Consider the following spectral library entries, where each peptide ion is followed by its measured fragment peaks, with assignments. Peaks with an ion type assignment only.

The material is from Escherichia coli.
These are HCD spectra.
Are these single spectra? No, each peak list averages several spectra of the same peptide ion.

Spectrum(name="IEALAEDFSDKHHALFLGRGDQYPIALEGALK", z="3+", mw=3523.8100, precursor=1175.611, mz_array=[243.136, 244.132, 260.199, 331.236, 388.258, 399.263, 427.259, 517.301, 630.384, 701.423, 742.366, 794.430, 911.561, 924.507, 981.049, 1016.573, 1071.232, 1085.105, 1085.601, 1091.498, 1094.918, 1153.634, 1162.087, 1169.615, 1202.684, 1217.687, 1307.645, 1318.706, 1338.643, 1392.255, 1412.717, 1448.237, 1449.762, 1505.275, 1514.277, 1549.796, 1569.297, 1633.323], intensity_array=[76, 28, 50, 14, 75, 24, 27, 34, 24, 25, 27, 18, 38, 24, 23, 32, 23, 51, 100, 24, 62, 68, 42, 54, 43, 78, 36, 39, 38, 54, 24, 29, 64, 42, 53, 71, 38, 43], assignment=["b2", "internal DK", "y2", "y3", "y4", "a4", "b4", "y5", "y6", "y7", "b7", "y15^2", "y9", "y17^2", "y18^2", "y19^2", "y29^3", "y20^2", "y20^2+i", "b10", "y30^3", "y21^2", "b21^2", "precursor-H2O^3", "y11", "y22^2", "b23^2", "y24^2", "b12-H2O", "y25^2", "b25^2", "b26^2", "y26^2", "y27-H2O^2", "y27^2", "y28^2", "b28^2", "b30^2"])
Estimated probability: 0.99

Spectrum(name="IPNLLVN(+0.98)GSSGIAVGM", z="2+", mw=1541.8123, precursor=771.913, mz_array=[150.058, 207.080, 306.148, 325.187, 410.281, 438.272, 440.287, 523.363, 537.341, 551.357, 650.425, 822.469, 909.502, 1035.546, 1053.557, 1166.644, 1237.679], intensity_array=[32, 46, 19, 30, 9, 35, 9, 8, 30, 22, 39, 10, 8, 21, 100, 27, 27], assignment=["y1", "y2", "y3", "b3", "a4", "b4", "internal NLLV", "a5", "internal PNLLV", "b5", "b6", "b8", "b9", "b11-H2O", "b11", "b12", "b13"])
Estimated probability: 0.99

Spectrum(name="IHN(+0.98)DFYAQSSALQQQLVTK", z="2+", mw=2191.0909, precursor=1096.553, mz_array=[101.071, 110.071, 120.081, 129.102, 130.086, 136.075, 147.113, 223.155, 230.150, 248.160, 251.150, 253.093, 257.124, 347.228, 366.177, 368.115, 378.130, 385.183, 460.312, 481.200, 515.189, 541.193, 571.348, 588.371, 600.275, 609.267, 628.273, 699.409, 716.431, 738.844, 763.340, 773.328, 791.336, 802.871, 834.377, 857.897, 858.393, 862.374, 866.900, 914.935, 923.442, 957.572, 990.432, 1028.611, 1031.004, 1031.500, 1040.010, 1059.455, 1077.464, 1087.550, 1088.045, 1115.643, 1146.488, 1164.494, 1202.674, 1217.523, 1235.534, 1313.706, 1330.733, 1348.617, 1384.745, 1401.768, 1476.676, 1477.672, 1564.832, 1604.735, 1711.902, 1732.796, 1826.939, 1845.877, 1924.943, 1941.964], intensity_array=[6, 21, 4, 19, 4, 3, 12, 18, 7, 38, 100, 7, 11, 25, 19, 8, 5, 5, 20, 22, 6, 4, 5, 14, 10, 4, 24, 5, 18, 3, 11, 4, 31, 7, 5, 3, 6, 25, 15, 3, 8, 15, 26, 12, 5, 8, 35, 5, 10, 17, 27, 17, 4, 5, 34, 7, 14, 9, 20, 17, 3, 34, 13, 14, 17, 7, 11, 7, 8, 6, 5, 27], assignment=["immonium Q", "immonium H", "immonium F", "y1-H2O", "y1-NH3", "immonium Y", "y1", "a2", "y2-H2O", "y2", "b2", "internal HN(+0.98)", "internal QQ", "y3", "b3", "internal HN(+0.98)D", "internal N(+0.98)DF", "internal QQQ", "y4", "b4", "internal HN(+0.98)DF", "internal N(+0.98)DFY", "y5-NH3", "y5", "a5", "b11-H2O^2", "b5", "y6-NH3", "y6", "b13^2", "a6", "b6-H2O", "b6", "b14^2", "a7", "b15-H2O^2", "b15-NH3^2", "b7", "b15^2", "b16-NH3^2", "b16^2", "y8", "b8", "y9", "y18-H2O^2", "y18-NH3^2", "y18^2", "b9-H2O", "b9", "precursor-H2O^2", "precursor-NH3^2", "y10", "b10-H2O", "b10", "y11", "b11-H2O", "b11", "y12-NH3", "y12", "b12", "y13-NH3", "y13", "b13", "b13+i", "y14", "b14", "y15", "b15", "y16", "b16", "y17-NH3", "y17"])
Estimated probability: 0.99

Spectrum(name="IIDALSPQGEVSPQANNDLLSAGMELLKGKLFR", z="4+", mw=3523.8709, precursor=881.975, mz_array=[283.139, 297.155, 342.203, 370.174, 384.187, 385.247, 387.188, 412.182, 413.239, 435.271, 498.329, 511.252, 526.325, 595.345, 613.358, 620.388, 640.270, 646.387, 681.901, 682.399, 725.419, 748.480, 772.427, 781.965, 782.469, 782.959, 801.430, 861.565, 878.468, 896.017, 953.034, 971.516, 974.652, 1001.534, 1006.506, 1010.059, 1024.528, 1045.584, 1101.088, 1103.713, 1123.591, 1149.615, 1158.131, 1192.636, 1193.619, 1201.647, 1210.627, 1251.179, 1291.767, 1306.674, 1344.224, 1344.718, 1362.788, 1449.832, 1562.906], intensity_array=[13, 22, 41, 7, 15, 21, 16, 60, 100, 16, 12, 32, 40, 17, 32, 45, 23, 8, 11, 11, 32, 28, 47, 22, 24, 11, 7, 21, 11, 23, 19, 19, 13, 6, 14, 36, 39, 53, 11, 9, 13, 20, 94, 22, 13, 50, 20, 14, 32, 19, 13, 24, 13, 31, 14], assignment=["internal PQG", "internal PQA", "b3", "internal SPQG", "internal SPQA", "a4", "internal DALS", "internal PQGE", "b4", "y3", "a5", "internal PQGEV", "b5", "b6-H2O", "b6", "y5", "internal PQANND", "y11^2", "y12^2", "y12^2+i", "y13^2", "y6", "y21^3", "y14^2", "y14^2+i", "y14^2+2i", "y22^3", "y7", "b9-NH3", "y16^2", "y17^2", "y27^3", "y8", "y18-NH3^2", "b10-H2O", "y18^2", "b10", "y19^2", "y20-NH3^2", "y9", "b11", "y21-NH3^2", "y21^2", "b12-H2O", "b12-NH3", "y22^2", "b12", "y23^2", "y11", "y24-H2O^2", "y25^2", "y25^2+i", "y12", "y13", "y14"])
Estimated probability: 0.99